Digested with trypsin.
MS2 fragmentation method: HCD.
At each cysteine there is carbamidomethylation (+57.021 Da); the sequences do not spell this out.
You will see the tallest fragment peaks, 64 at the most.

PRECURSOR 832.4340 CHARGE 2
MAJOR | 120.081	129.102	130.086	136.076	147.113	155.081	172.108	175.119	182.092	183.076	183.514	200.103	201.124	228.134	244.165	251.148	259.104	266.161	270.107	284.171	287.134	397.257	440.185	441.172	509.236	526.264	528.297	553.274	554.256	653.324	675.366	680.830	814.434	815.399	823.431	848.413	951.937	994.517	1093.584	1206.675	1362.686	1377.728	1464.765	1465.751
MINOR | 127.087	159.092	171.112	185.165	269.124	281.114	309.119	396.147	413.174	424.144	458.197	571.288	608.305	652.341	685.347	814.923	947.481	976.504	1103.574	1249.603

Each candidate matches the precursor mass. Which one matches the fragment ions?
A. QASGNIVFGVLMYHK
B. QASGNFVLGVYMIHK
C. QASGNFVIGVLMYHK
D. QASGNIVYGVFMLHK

D (QASGNIVYGVFMLHK).

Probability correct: 0.99
Marked peaks:
y1: 147.113
y2: 284.171
y3: 397.257
y4: 528.297
y5: 675.366
y8: 994.517
y9: 1093.584
y10: 1206.675
y12: 1377.728
y13: 1464.765
b2: 200.103
b3: 287.134
b5: 458.197
b6: 571.288
y1-H2O: 129.102
y1-NH3: 130.086
y2-H2O: 266.161
y7-NH3: 814.434
b2-H2O: 182.092
b2-NH3: 183.076
b3-H2O: 269.124
b3-NH3: 270.107
b5-H2O: 440.185
b5-NH3: 441.172
b6-H2O: 553.274
b6-NH3: 554.256
b7-H2O: 652.341
b7-NH3: 653.324
b8-H2O: 815.399
b12-H2O: 1249.603
b13-H2O: 1362.686
a2: 172.108
prec-H2O++: 823.431
int NI: 228.134
int LH: 251.148
int SGN: 259.104
immonium F: 120.081
immonium Y: 136.076